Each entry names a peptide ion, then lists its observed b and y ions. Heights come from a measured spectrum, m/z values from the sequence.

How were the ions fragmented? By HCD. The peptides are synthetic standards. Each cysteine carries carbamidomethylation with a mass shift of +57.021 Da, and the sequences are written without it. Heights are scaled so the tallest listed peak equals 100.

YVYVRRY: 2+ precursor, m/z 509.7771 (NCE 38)
263.139 <15> = b_2
297.180 <6> = y_4^2
338.182 <5> = y_2
378.711 <5> = y_5^2
419.240 <5> = b_6^2
426.202 <3> = b_3
428.245 <100> = y_6^2
593.352 <7> = y_4
681.372 <3> = b_5
756.415 <6> = y_5
855.484 <3> = y_6

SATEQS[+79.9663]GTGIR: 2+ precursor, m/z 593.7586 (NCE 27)
159.076 <40> = b_2
175.119 <28> = y_1
260.124 <23> = b_3
288.203 <4> = y_2
345.224 <24> = y_3
389.167 <13> = b_4
399.679 <19> = y_7^2
446.272 <10> = y_4
464.200 <10> = y_8^2
503.294 <32> = y_5
514.724 <100> = y_9^2
517.225 <6> = b_5
550.243 <6> = y_10^2
670.292 <47> = y_6
798.351 <24> = y_7
927.393 <32> = y_8
1012.398 <7> = b_10
1028.441 <35> = y_9

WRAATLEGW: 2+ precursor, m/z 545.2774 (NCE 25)
205.097 <47> = y_1
243.135 <2> = b_4^2
262.119 <80> = y_2
343.188 <3> = b_2
391.161 <7> = y_3
414.722 <2> = b_7^2
443.233 <3> = b_8^2
485.262 <7> = b_4
504.245 <2> = y_4
586.310 <9> = b_5
605.293 <2> = y_5
699.394 <34> = b_6
747.367 <1> = y_7
828.436 <100> = b_7
885.458 <65> = b_8
903.468 <2> = y_8

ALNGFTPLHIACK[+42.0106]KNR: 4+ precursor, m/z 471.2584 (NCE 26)
175.119 <2> = y_1
185.128 <30> = b_2
289.162 <3> = y_2
299.171 <3> = b_3
356.863 <2> = y_8^3
409.719 <2> = y_6^2
426.908 <27> = y_10^3
460.591 <26> = y_11^3
466.261 <3> = y_7^2
528.621 <9> = y_13^3
531.957 <7> = b_14^3
534.790 <23> = y_8^2
566.635 <7> = y_14^3
591.332 <10> = y_9^2
639.859 <100> = y_10^2
690.382 <66> = y_11^2
747.393 <3> = y_5
763.917 <17> = y_12^2
792.427 <17> = y_13^2
797.432 <15> = b_14^2
818.430 <8> = y_6
931.514 <2> = y_7

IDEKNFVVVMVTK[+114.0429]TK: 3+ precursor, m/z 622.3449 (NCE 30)
147.113 <42> = y_1
229.118 <20> = b_2
248.160 <18> = y_2
411.231 <6> = y_6^2
423.721 <14> = b_7^2
473.256 <18> = b_8^2
490.298 <29> = y_3
591.346 <100> = y_4
688.368 <7> = b_12^2
690.414 <89> = y_5
747.367 <31> = b_6
821.455 <96> = y_6
846.436 <60> = b_7
876.472 <9> = y_14^2
920.523 <48> = y_7
945.504 <74> = b_8
1019.592 <26> = y_8
1044.572 <22> = b_9

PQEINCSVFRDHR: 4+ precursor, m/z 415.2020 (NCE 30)
175.119 <30> = y_1
226.119 <27> = b_2
292.157 <1> = y_4^2
312.178 <100> = y_2
355.161 <43> = b_3
365.691 <32> = y_5^2
415.225 <67> = y_6^2
458.741 <23> = y_7^2
468.245 <23> = b_4
538.756 <12> = y_8^2
582.288 <7> = b_5
583.306 <2> = y_4
595.778 <3> = y_9^2

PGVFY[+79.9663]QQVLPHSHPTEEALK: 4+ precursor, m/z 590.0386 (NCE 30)
147.113 <22> = y_1
155.081 <14> = b_2
254.150 <6> = b_3
394.213 <14> = y_7^2
401.218 <26> = b_4
415.879 <14> = y_11^3
574.788 <30> = y_10^2
623.315 <100> = y_11^2
644.248 <27> = b_5
679.857 <26> = y_12^2
690.367 <7> = y_6
729.391 <15> = y_13^2
772.307 <23> = b_6
787.420 <18> = y_7
793.420 <6> = y_14^2
900.365 <35> = b_7
924.479 <6> = y_8
999.434 <15> = b_8
1011.511 <21> = y_9

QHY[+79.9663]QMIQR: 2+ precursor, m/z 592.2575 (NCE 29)
175.119 <54> = y_1
266.125 <8> = b_2
303.178 <48> = y_2
416.262 <33> = y_3
509.154 <13> = b_3
528.228 <40> = y_7^2
547.302 <36> = y_4
675.361 <49> = y_5
918.390 <100> = y_6

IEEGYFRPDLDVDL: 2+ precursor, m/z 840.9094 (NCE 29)
132.102 <27> = y_1
243.134 <100> = b_2
247.129 <62> = y_2
372.177 <15> = b_3
429.198 <12> = b_4
592.261 <7> = b_5
668.314 <20> = b_11^2
775.362 <13> = b_13^2
786.388 <13> = y_7
895.431 <29> = b_7
942.489 <16> = y_8
1089.557 <33> = y_9
1107.510 <14> = b_9
1220.595 <15> = b_10
1252.621 <18> = y_10
1309.642 <28> = y_11
1335.622 <81> = b_11
1434.690 <33> = b_12
1438.685 <60> = y_12
1549.717 <22> = b_13
1567.728 <16> = y_13

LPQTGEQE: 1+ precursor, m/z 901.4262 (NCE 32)
211.144 <20> = b_2
276.119 <26> = y_2
339.203 <33> = b_3
440.250 <28> = b_4
563.231 <28> = y_5
626.314 <46> = b_6
754.373 <31> = b_7
788.342 <100> = y_7

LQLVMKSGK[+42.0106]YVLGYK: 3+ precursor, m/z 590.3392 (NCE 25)
147.113 <1> = y_1
242.150 <33> = b_2
355.234 <5> = b_3
367.198 <2> = y_3
480.282 <2> = y_4
592.837 <5> = y_10^2
658.358 <17> = y_11^2
707.892 <28> = y_12^2
742.413 <4> = y_6
764.434 <100> = y_13^2
828.463 <10> = y_14^2
1056.572 <6> = y_9